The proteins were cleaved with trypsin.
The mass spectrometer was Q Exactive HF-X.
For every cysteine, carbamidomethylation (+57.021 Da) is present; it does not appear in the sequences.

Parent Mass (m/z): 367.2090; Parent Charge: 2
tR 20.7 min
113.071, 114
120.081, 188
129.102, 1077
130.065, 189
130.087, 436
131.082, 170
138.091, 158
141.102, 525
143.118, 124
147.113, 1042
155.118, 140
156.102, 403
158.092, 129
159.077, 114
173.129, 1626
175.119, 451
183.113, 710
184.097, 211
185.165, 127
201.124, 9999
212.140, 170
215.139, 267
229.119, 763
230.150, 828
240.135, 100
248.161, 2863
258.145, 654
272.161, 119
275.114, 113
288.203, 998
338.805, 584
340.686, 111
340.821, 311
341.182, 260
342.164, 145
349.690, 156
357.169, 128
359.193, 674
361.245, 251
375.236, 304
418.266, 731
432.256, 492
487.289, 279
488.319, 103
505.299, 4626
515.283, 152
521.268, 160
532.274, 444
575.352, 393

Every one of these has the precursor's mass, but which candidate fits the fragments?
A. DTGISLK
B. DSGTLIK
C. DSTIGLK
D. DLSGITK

Answer: D
Match counts for b and y ions: 1 for A, 1 for B, 1 for C and 6 for D.

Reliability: 0.99
Annotated peaks: 129.10 is y1-H2O; 130.09 is y1-NH3; 147.11 is y1; 201.12 is a2; 215.14 is IT internal; 229.12 is b2; 230.15 is y2-H2O; 240.14 is LSG-H2O internal; 248.16 is y2; 258.15 is LSG internal; 272.16 is GIT internal; 359.19 is SGIT internal; 361.25 is y3; 418.27 is y4; 487.29 is y5-H2O; 505.30 is y5